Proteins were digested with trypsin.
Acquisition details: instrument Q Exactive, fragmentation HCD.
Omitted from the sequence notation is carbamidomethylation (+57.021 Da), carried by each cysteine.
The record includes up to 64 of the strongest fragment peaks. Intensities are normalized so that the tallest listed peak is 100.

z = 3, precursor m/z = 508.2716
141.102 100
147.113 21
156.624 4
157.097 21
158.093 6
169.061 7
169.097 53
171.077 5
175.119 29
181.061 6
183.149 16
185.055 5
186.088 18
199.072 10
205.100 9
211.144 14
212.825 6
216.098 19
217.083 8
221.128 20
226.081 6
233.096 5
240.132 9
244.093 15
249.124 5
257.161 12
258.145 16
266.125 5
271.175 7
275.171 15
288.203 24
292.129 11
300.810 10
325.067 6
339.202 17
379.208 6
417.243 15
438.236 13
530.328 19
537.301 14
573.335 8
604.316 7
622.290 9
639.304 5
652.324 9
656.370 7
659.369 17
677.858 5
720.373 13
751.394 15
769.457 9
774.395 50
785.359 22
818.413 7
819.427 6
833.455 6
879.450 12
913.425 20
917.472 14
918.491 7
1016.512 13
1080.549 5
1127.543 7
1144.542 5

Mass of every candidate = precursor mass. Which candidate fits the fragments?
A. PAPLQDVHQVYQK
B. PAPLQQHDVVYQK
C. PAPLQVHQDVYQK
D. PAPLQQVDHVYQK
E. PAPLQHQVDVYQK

It's E: PAPLQHQVDVYQK.

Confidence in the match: 99%
Peak annotations: {"141.102": "a2", "147.113": "y1", "169.097": "b2", "257.161": "y2-H2O", "258.145": "y2-NH3", "275.171": "y2", "339.202": "internal PLQ", "379.208": "internal LQH", "438.236": "y3", "537.301": "y4", "604.316": "internal PLQHQ", "652.324": "y5", "677.858": "y11 2+", "751.394": "y6", "879.450": "y7", "1016.512": "y8", "1127.543": "y9-NH3"}